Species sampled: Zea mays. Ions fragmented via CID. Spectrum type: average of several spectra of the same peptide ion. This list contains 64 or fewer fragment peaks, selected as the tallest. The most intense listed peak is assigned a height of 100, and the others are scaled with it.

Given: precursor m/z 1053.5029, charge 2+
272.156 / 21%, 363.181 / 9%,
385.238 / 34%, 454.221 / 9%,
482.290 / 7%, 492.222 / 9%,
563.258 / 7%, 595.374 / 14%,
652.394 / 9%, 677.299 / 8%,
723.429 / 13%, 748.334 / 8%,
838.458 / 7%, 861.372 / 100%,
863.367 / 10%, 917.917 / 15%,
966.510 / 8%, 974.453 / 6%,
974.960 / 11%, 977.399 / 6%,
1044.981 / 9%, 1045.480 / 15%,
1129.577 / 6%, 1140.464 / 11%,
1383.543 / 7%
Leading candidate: SALLPLGADQYNDANAEESK (0.99)
Chemical formula: C89H140N24O35; Share of listed intensity explained: 100%; Bonds covered: 16 of 19; Order not fixed by the main ion series: S1-A2, E18-K20
Fragment ions: 272.16 b3; 363.18 y3; 385.24 b4; 454.22 int PLGAD; 482.29 b5; 492.22 y4; 563.26 y5; 595.37 b6; 652.39 b7; 677.30 y6; 723.43 b8; 748.33 y7; 838.46 b9; 861.37 y16^2+; 863.37 y8; 917.92 y17^2+; 966.51 b10; 974.45 y18^2+; 974.96 y18^2+ iso1; 977.40 y9; 1044.98 precursor-17^2+; 1045.48 precursor-17^2+ iso1; 1129.58 b11; 1140.46 y10; 1383.54 y12